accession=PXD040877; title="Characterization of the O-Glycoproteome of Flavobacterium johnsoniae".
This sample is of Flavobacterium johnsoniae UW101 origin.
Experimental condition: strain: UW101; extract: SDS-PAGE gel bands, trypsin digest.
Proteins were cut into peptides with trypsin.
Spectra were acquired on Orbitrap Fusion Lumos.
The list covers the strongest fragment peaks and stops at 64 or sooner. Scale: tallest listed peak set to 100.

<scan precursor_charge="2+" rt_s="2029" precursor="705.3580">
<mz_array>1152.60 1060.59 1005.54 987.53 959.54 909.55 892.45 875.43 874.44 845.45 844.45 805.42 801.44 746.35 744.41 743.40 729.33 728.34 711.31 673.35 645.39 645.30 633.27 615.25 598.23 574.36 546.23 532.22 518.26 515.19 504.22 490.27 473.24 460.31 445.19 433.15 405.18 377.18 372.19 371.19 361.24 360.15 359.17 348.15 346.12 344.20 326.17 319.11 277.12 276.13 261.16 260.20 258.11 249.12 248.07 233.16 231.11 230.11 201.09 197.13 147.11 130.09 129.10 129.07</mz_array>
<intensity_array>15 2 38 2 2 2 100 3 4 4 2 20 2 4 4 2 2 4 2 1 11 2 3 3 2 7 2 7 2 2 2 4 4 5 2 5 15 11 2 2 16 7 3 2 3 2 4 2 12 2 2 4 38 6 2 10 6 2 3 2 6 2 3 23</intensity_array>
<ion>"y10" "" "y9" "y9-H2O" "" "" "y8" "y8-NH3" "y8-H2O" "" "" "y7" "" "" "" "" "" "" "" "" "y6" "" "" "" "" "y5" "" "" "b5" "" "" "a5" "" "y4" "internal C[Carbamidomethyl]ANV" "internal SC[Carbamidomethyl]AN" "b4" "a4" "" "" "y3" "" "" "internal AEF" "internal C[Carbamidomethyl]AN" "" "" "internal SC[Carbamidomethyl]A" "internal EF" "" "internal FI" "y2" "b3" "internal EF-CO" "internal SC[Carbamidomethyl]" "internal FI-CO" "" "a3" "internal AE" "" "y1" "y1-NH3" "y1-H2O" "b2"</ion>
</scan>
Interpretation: GAEFISC[Carbamidomethyl]ANVTLK
Confidence: very high, 99%
Modified residues: carbamidomethylation on C7 | Elemental formula: C61H100N16O20S | Monoisotopic mass: 1408.7021 Da | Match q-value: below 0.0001 | Protein: Conserved repeat domain protein (Fjoh_2687, A5FGF2) | Residues: 409-421 | Taxon: Flavobacterium johnsoniae | Neutral mass: 1408.701 Da | Order not fixed by the main ion series: G1-A2